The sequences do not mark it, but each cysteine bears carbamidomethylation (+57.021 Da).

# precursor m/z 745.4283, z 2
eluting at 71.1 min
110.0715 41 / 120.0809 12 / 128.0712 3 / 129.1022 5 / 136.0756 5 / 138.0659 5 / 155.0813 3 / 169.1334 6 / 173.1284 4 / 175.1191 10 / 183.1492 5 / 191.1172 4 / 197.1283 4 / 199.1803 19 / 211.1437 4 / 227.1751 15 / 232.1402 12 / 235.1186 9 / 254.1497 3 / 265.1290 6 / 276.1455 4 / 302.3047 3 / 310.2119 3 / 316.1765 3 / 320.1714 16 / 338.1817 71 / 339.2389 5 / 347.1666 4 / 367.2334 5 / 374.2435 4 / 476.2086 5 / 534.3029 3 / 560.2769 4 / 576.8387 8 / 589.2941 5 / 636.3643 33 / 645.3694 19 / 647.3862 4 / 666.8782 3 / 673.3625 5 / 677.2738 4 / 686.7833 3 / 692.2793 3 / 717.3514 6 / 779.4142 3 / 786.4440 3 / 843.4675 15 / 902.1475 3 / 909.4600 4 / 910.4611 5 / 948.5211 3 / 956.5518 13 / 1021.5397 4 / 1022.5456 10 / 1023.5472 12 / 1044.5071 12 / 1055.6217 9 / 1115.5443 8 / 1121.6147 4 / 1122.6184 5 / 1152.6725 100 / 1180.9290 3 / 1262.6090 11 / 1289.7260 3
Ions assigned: 110.0715: imm. H, 169.1334: int PV-28, 173.1284: a2, 175.1191: y1, 197.1283: int PV, 199.1803: int LL-28, 227.1751: int LL, 235.1186: int HP, 310.2119: int PVL, 320.1714: b3-18, 338.1817: b3, 367.2334: int PVLG, 534.3029: b5, 560.2769: y5, 576.8387: y11(2+), 636.3643: y12-18(2+), 645.3694: y12(2+), 647.3862: b6, 673.3625: y6, 786.4440: y7, 843.4675: y8, 956.5518: y9, 1055.6217: y10, 1152.6725: y11, 1289.7260: y12
Proposed sequence: TVHPVLGLLAQGER
Estimated confidence: 98%
Mods: none | Chemical formula: C66H112N20O19 | Calculated monoisotopic mass: 1488.8413 Da | Intensity explained: 67% | Backbone bonds with an ion: 9 of 13 | From protein: Cap1-related protein (A0A0F7SNA2) | Residues: 107-120 | Precursor neutral mass: 1488.842 Da | Order not shown by the fragments: T1-V2, A10-E13

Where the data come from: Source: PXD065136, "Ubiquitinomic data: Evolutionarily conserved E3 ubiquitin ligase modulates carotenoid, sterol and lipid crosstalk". Organism: Phaffia rhodozyma. Digested with trypsin. Instrument: Q Exactive HF-X (fragmentation by HCD).